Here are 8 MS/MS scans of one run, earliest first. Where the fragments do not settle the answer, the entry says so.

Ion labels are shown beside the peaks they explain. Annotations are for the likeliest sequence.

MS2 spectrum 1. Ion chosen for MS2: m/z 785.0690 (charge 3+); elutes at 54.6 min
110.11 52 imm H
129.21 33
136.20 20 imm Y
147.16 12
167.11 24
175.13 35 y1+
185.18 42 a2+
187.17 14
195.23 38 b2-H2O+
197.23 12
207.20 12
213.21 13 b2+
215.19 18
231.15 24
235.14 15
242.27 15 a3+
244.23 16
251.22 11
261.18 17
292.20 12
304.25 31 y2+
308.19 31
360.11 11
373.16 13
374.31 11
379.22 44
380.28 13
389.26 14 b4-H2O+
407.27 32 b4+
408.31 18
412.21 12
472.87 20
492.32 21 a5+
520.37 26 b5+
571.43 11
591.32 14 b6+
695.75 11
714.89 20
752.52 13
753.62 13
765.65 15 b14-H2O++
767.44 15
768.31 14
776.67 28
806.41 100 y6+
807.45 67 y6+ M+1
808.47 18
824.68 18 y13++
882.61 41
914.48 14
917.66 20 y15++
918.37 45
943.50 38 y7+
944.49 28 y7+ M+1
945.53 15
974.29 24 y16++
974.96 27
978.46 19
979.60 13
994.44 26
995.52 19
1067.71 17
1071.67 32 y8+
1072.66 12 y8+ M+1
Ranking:
1. VIGHLAN[Deamidated]GNLEYKHPYLEER [60%]
2. VIGHLANGN[Deamidated]LEYKHPYLEER [10%]

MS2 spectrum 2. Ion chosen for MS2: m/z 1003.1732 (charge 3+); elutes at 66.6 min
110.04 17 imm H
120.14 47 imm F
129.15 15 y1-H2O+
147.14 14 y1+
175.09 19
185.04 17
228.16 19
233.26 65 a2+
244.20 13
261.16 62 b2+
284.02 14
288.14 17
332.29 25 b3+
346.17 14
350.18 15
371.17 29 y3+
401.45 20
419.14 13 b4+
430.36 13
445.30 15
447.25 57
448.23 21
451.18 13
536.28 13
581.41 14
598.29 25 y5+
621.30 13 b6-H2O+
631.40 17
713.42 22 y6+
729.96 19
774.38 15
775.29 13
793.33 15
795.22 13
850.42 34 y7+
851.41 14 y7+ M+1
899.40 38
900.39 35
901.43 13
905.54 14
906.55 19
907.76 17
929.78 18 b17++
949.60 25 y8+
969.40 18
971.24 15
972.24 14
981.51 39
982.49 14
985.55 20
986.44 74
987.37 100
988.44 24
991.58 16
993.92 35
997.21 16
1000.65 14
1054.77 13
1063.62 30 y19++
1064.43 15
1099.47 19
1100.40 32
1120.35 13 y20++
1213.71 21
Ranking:
1. IFASYGELPTAHQNSLQTVVHDQVHSK via the M+1 peak [85%]

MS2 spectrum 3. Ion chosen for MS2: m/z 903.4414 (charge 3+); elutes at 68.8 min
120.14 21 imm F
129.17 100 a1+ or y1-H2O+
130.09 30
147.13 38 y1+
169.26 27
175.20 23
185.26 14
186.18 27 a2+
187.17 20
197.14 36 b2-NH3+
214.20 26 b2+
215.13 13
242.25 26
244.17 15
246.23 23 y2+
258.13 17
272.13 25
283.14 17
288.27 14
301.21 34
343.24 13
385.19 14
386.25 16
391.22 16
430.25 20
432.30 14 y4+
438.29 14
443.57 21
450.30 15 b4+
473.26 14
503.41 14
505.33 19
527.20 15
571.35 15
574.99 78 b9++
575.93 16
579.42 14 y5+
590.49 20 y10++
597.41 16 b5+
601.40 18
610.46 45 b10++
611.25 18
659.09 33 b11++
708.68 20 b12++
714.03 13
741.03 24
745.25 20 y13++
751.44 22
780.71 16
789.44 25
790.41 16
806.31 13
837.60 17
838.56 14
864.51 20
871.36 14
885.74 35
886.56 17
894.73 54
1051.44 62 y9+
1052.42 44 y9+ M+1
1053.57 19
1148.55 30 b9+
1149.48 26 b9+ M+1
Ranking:
1. RGHVFC[Carbamidomethyl]EFDAPVIKPC[Carbamidomethyl]QSFGEVK via the M+1 peak [98%]

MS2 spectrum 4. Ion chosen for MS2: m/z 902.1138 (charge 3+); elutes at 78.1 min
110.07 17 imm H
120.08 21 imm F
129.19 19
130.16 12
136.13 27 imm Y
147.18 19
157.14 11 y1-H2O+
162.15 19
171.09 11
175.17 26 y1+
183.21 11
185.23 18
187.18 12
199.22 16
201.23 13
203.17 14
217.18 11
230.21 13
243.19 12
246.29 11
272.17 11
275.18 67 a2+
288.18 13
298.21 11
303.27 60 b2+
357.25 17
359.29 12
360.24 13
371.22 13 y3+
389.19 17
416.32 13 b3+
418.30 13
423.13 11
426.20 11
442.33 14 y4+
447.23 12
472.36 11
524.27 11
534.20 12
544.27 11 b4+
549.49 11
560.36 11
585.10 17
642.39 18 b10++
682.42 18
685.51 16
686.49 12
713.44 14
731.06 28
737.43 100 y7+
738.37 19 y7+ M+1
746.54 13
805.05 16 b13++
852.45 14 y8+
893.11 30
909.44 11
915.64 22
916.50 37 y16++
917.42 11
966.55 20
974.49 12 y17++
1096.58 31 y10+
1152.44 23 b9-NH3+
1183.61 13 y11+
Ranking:
1. [Delta:H(2)C(2)]-IYIQNVDHC[Carbamidomethyl]NTHSPFDPVVAPVR [85%]

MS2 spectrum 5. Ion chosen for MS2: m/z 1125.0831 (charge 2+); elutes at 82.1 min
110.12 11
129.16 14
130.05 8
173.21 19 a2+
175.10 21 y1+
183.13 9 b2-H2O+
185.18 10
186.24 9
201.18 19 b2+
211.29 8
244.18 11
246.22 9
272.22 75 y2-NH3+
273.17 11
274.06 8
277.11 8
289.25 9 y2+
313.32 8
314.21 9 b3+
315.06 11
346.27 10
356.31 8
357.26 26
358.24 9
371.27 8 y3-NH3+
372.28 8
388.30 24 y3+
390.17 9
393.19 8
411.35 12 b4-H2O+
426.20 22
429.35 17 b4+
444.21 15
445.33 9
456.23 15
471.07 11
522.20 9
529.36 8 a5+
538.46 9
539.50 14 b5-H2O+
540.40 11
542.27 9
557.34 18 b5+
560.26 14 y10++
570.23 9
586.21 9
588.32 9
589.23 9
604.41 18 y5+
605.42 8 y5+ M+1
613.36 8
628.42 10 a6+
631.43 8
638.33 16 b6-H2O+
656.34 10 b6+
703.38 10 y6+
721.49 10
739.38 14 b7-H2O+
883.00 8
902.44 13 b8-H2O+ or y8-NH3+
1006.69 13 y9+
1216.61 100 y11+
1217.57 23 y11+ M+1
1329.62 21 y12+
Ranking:
1. TVIN[Deamidated]QVTYLPISSEVTDVNR [90%]
2. TVINQ[Deamidated]VTYLPISSEVTDVNR [5%]

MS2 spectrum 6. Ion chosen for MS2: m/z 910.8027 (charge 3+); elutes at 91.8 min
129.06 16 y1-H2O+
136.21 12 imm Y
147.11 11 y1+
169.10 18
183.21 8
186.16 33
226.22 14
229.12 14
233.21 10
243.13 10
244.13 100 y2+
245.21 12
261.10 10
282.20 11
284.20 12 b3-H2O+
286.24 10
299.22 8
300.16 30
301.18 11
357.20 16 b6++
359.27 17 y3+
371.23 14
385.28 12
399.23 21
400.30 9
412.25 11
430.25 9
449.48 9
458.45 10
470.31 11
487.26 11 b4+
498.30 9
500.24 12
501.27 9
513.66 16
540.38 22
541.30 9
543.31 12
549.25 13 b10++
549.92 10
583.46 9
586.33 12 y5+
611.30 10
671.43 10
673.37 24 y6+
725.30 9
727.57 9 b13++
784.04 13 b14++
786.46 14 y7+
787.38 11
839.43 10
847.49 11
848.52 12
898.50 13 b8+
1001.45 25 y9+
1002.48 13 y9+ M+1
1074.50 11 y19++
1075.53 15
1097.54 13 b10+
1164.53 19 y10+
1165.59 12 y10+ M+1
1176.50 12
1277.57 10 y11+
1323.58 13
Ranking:
1. STLK[Carbamidomethyl]PEGQQALDQLYSQLSNLDPK [60%]

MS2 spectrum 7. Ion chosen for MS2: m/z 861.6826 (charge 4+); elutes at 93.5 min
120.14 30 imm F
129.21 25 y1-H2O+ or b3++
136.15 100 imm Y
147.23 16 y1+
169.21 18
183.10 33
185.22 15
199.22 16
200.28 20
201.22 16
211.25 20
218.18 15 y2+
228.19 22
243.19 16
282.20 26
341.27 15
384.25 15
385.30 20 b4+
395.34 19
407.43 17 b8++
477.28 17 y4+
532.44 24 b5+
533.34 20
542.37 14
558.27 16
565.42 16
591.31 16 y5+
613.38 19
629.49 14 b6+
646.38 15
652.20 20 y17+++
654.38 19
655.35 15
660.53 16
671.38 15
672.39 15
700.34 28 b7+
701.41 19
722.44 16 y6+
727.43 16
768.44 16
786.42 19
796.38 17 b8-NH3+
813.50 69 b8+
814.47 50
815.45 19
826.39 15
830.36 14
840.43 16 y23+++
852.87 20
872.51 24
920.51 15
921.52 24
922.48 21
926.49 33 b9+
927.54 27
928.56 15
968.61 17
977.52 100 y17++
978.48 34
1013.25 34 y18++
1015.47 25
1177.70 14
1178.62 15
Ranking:
1. AANKFPAIIYGGSEAPIAIELDHDQ[Deamidated]VMNMQAK [50%]
2. AANKFPAIIYGGSEAPIAIELDHDQVMNMQAK via the M+1 peak [35%]

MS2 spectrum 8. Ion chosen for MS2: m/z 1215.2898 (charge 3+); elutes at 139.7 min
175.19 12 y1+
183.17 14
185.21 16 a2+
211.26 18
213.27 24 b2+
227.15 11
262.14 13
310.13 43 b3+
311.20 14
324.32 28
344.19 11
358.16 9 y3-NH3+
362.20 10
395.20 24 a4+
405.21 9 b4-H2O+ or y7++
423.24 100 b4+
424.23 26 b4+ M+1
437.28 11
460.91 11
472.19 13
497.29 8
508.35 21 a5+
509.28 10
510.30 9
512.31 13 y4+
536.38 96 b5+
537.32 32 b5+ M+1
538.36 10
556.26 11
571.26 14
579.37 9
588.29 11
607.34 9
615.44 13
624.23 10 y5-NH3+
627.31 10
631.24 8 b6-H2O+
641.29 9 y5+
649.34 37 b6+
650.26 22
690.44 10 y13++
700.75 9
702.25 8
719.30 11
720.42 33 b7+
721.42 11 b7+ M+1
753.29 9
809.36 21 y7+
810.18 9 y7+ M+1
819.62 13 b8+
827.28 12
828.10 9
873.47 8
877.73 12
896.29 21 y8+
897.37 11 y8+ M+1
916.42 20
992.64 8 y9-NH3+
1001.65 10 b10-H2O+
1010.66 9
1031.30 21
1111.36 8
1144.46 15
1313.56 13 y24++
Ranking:
1. [Delta:H(2)C(2)]-DAPLLIAVTVLTSM[Oxidation]ETSDLHDLGVTLSPAEHAER [40%]

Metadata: Taxonomy: Salmonella phage SPN3US. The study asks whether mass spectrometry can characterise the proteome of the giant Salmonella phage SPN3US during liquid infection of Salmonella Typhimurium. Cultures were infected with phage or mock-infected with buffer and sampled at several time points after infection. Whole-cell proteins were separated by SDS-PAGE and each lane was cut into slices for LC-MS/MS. Recorded for this sample: material: cells; medium: M9CA medium with glucose. Proteolytic enzyme: trypsin. The spectra were recorded on Orbitrap Fusion Lumos. Expect fragment mass errors of up to 0.5 m/z.